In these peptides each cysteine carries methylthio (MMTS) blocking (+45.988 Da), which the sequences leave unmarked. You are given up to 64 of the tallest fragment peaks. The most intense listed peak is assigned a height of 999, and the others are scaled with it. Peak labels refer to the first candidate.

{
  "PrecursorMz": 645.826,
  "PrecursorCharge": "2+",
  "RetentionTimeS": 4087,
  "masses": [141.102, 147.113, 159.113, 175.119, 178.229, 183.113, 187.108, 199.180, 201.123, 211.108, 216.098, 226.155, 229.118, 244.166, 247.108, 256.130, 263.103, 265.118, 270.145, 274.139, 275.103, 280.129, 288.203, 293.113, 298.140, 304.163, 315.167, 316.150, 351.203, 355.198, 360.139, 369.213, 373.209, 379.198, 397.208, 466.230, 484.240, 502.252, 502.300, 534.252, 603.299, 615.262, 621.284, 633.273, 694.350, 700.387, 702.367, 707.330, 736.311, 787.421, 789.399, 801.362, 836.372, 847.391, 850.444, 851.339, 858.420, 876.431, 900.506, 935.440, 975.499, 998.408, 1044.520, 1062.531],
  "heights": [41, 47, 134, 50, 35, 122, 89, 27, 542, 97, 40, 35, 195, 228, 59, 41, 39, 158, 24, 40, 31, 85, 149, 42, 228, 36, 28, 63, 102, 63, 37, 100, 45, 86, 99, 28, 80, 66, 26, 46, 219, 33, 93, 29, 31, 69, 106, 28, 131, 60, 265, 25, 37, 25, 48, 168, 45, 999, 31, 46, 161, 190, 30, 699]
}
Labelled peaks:
147.11: y1
244.17: y2
373.21: y3
603.30: y5
702.37: y6
876.43: y8
975.50: y9
1062.53: y10
229.12: b2
316.15: b3
502.25: b5
789.40: b8
226.16: y2-H2O
355.20: y3-H2O
858.42: y8-H2O
1044.52: y10-H2O
211.11: b2-H2O
298.14: b3-H2O
397.21: b4-H2O
484.24: b5-H2O
201.12: a2
159.11: internal VS-CO
187.11: internal VS
256.13: internal SVS-H2O
274.14: internal SVS
360.14: internal TEE
Match: EVSVSSVTEEPK [very high]
Chemical formula: C54H91N13O23; Theoretical neutral mass: 1289.6351 Da; Cleavages seen: 10 of 11; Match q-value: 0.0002; From protein: Protein ELYS (Ahctf1, Q8CJF7); Residues: 1926-1937; Organism: Mus musculus; Order taken from the database: E1-V2

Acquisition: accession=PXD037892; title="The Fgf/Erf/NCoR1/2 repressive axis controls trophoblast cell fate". The sample derives from Mus musculus. Sample details: strain: TSGFP trophoblast stem cell line; material: trophoblast stem cells; genotype: Tbl1x-3xFlag overexpression; treatment: PD0325901; dose: 3 µM; extract: anti-FLAG co-immunoprecipitation of nuclear extract, on-bead digest; method: Orbitrap Fusion Lumos. Digestion: trypsin. Peptide fragmentation: HCD.